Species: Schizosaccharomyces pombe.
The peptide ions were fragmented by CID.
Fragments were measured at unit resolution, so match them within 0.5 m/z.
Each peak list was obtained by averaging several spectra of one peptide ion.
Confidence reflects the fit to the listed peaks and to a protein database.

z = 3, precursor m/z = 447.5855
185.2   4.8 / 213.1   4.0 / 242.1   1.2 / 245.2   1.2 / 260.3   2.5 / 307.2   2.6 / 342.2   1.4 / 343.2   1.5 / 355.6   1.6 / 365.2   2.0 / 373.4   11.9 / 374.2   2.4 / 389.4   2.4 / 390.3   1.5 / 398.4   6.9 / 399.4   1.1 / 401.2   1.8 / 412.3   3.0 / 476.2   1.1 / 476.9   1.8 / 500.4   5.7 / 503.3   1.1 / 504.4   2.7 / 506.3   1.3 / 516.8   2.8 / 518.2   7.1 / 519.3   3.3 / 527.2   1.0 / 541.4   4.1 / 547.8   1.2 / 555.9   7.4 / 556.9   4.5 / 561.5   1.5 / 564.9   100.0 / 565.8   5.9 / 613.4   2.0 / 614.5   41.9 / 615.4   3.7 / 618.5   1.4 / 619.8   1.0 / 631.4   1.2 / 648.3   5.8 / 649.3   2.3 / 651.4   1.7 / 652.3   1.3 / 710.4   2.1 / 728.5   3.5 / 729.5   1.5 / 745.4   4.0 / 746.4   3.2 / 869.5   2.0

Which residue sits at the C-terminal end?
That is lysine (K).

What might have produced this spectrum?
IVERDPLEEIK, probability 0.99

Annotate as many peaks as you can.
y2+ (260.3), y3+ (389.4), y4+ (518.2), y6+ (728.5), y9++ (564.9), y10++ (614.5), b2+ (213.1), b6+ (710.4), b7++ (412.3), b9++ (541.4), a2+ (185.2), y4+ iso1 (519.3), y6+ iso1 (729.5)

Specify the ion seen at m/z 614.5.
The signal at m/z 614.5 is annotated y10++: the last 10 residues (VERDPLEEIK), charge 2+.